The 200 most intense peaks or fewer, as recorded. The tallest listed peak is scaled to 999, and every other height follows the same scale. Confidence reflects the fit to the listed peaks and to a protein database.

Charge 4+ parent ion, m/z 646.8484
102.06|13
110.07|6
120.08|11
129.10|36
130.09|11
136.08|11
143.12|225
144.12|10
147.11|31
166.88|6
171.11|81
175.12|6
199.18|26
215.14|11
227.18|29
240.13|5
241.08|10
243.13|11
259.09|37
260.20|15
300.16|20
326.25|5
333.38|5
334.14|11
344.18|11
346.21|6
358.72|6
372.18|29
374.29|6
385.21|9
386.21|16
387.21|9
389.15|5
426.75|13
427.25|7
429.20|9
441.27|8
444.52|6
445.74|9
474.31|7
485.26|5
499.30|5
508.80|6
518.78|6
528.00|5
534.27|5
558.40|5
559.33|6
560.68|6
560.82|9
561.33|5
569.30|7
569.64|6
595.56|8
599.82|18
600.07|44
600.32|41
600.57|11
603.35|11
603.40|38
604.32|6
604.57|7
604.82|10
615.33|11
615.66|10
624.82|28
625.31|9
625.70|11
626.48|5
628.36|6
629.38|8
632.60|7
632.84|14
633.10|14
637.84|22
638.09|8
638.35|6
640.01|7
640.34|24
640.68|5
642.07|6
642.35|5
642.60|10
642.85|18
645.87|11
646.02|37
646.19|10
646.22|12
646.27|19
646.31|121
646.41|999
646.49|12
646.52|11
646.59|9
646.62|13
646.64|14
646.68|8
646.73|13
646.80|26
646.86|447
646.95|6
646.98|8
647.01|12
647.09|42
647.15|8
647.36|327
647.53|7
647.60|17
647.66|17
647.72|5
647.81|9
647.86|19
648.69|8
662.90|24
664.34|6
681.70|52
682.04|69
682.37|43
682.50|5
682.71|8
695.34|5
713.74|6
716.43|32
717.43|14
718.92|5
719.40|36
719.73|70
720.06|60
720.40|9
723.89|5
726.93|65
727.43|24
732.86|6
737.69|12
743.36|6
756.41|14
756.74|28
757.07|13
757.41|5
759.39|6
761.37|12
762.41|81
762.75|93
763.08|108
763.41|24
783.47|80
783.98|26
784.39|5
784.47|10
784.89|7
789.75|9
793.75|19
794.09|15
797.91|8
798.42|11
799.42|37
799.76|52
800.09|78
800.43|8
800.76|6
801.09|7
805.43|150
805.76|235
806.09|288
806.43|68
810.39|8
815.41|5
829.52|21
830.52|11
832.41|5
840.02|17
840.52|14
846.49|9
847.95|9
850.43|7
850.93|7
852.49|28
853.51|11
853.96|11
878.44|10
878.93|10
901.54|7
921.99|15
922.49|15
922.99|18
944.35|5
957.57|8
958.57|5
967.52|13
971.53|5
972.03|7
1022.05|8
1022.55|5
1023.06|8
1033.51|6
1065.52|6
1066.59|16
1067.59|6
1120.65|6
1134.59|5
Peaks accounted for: 147.11 -> y1 +K, 346.21 -> y4 +GAA, 474.31 -> y5 +K, 603.35 -> y6 +E, 716.43 -> y7 +L, 358.72 -> y7 2+, 829.52 -> y8 +I, 957.57 -> y9 +Q, 1120.65 -> y10 +Y, 560.82 -> y10 2+, 921.99 -> y16 2+, 971.53 -> y17 2+ +V, 1022.05 -> y18 2+ +T, 681.70 -> y18 3+, 719.40 -> y19 3+ +I, 762.41 -> y20 3+ +E, 805.43 -> y21 3+ +E, 632.60 -> y22 4+ +L, 171.11 -> b2 +GL, 300.16 -> b3 +E, 429.20 -> b4 +E, 878.44 -> b15 2+, 789.75 -> b21 3+, 129.10 -> y1-H2O, 130.09 -> y1-NH3, 723.89 -> y13-NH3 2+, 143.12 -> a2, 642.60 -> precursor-NH3 4+, 199.18 -> int IL-CO, 215.14 -> int IT, 227.18 -> int IL, 241.08 -> int EE-H2O, 243.13 -> int LE, 259.09 -> int EE, 344.18 -> int EIT, 372.18 -> int LEE, 485.26 -> int LEEI, 102.06 -> immonium E, 110.07 -> immonium H, 136.08 -> immonium Y, 144.12 -> a2 iso1, 561.33 -> y10 2+ iso1, 642.85 -> precursor-NH3 4+ iso1, 682.04 -> y18 3+ iso1, 682.37 -> y18 3+ iso2, 682.71 -> y18 3+ iso3, 717.43 -> y7 iso1, 719.73 -> y19 3+ iso1, 720.06 -> y19 3+ iso2, 720.40 -> y19 3+ iso3, 762.75 -> y20 3+ iso1, 763.08 -> y20 3+ iso2, 763.41 -> y20 3+ iso3, 805.76 -> y21 3+ iso1, 806.09 -> y21 3+ iso2, 806.43 -> y21 3+ iso3, 830.52 -> y8 iso1, 922.49 -> y16 2+ iso1, 922.99 -> y16 2+ iso2, 958.57 -> y9 iso1, 972.03 -> y17 2+ iso1, 1022.55 -> y18 2+ iso1
Putative peptide: GLEEITVHNKDEVYQILEKGAAK - 0.99
Modified residues: none | Formula: C114H186N30O38 | Precursor mass error: +3.9 ppm | Matched intensity: 38% | Backbone bonds with an ion: 16 of 22 | Species: Homo sapiens | Precursor neutral mass: 2583.364 Da

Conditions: Sample organism: Homo sapiens. Recorded for this sample: clinical group: histologically normal; time: fetal; material: ovary; extract: basic reversed-phase peptide fractionation; method: basic reversed-phase fractionation, LTQ Orbitrap Velos; fraction: 25. enzyme=trypsin. Fragmented using HCD.